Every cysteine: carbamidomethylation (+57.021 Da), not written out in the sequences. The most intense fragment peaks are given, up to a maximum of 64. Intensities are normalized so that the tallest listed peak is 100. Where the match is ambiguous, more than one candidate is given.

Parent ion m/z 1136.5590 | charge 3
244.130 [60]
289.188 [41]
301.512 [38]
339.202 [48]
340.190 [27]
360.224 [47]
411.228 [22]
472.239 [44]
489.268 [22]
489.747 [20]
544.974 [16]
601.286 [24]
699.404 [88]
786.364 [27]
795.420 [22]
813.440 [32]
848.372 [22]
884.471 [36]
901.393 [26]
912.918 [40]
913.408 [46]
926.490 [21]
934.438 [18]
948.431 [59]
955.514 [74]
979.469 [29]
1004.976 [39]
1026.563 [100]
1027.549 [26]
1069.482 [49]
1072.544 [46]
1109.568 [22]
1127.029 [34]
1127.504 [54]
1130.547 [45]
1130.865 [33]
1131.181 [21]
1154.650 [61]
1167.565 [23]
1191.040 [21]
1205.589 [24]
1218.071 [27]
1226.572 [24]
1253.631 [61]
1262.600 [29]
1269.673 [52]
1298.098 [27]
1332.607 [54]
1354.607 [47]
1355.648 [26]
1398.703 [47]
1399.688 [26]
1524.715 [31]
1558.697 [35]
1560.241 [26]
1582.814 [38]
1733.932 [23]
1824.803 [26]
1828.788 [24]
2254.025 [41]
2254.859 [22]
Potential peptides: unidentified
Observed mass: 3406.655 Da

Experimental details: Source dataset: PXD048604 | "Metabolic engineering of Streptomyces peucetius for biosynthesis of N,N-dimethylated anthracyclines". Taxon: Streptomyces peucetius subsp. caesius. Protease used: trypsin. Measured on Q Exactive HF (HCD).